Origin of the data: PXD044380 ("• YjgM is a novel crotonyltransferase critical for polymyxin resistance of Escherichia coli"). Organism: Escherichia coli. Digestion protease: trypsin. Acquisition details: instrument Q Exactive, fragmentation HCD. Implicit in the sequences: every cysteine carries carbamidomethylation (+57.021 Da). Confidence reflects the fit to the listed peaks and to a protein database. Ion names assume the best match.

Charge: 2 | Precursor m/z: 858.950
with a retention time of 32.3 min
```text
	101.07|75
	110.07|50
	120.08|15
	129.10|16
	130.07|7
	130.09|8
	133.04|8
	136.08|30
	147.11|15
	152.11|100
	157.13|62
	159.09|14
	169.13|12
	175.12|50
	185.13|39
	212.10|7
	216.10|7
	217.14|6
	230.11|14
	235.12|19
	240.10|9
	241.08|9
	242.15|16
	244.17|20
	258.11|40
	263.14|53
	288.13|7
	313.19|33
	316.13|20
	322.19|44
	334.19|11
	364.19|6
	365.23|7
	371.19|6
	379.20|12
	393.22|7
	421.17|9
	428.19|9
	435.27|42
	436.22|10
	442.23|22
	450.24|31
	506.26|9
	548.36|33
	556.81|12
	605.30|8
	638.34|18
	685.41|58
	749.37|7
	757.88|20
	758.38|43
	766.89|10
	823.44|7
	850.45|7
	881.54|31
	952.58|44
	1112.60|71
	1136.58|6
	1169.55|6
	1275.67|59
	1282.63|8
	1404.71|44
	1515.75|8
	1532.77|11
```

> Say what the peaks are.
175.12	y1 +R
322.19	y2 +F
435.27	y3 +I
548.36	y4 +L
685.41	y5 +H
881.54	y6 +K(+68.03)
952.58	y7 +A
1112.60	y8 +C
556.81	y8++
1275.67	y9 +Y
638.34	y9++
1404.71	y10 +E
1532.77	y11 +Q
766.89	y11++
823.44	y12++ +L
185.13	b2 +AL
313.19	b3 +Q
442.23	b4 +E
1169.55	b9
1282.63	b10 +L
1515.75	y11-NH3
757.88	y11-H2O++
758.38	y11-NH3++
157.13	a2
230.11	int. QE-CO
240.10	int. QE-H2O
242.15	int. LQ
258.11	int. QE
334.19	int. K(+68.03)H
371.19	int. LQE
421.17	int. QEY
428.19	int. CAK(+68.03)
101.07	immonium Q
110.07	immonium H
120.08	immonium F
133.04	immonium C(cam)
136.08	immonium Y

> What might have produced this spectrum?
ALQEYCAK(+68.03)HLIFR (99%)